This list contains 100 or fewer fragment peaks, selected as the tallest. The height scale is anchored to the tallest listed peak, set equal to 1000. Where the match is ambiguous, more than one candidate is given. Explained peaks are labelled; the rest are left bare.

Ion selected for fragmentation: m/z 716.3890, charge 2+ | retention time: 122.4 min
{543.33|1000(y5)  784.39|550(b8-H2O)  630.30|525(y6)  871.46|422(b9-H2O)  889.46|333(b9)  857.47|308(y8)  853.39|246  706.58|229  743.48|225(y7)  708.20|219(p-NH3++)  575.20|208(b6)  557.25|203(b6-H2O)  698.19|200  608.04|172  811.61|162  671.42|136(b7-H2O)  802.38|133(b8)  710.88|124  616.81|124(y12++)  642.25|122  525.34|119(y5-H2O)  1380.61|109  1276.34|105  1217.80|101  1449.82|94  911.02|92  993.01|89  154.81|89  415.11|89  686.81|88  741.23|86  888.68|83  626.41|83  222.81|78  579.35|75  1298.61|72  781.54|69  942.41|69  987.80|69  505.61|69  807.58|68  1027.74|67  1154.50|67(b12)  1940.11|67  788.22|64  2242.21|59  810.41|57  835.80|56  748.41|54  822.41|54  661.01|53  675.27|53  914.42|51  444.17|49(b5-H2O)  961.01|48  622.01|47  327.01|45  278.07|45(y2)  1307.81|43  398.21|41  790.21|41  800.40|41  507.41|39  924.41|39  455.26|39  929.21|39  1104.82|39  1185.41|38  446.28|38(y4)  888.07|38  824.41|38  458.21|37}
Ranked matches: {"EAGFGLNLSPPAMK": 0.99}
Precursor mass error: +28.4 ppm; Intensity explained: 53%; Bond coverage: 7 of 13; From protein: Succinate--CoA ligase [ADP-forming] subunit beta (sucC2, A0A975GQF9); Taxon: Desulfonema magnum

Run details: The sample analysed here came from Desulfonema magnum str. Montpellier. Conditions of this sample: material: cells; medium: malate; extract: whole-cell lysate, in-solution tryptic digest (shotgun). Proteins were subjected to digestion with trypsin. The mass spectrometer was Bruker Daltonics amaZon series. The fragment scans are low resolution (about ±0.5 m/z).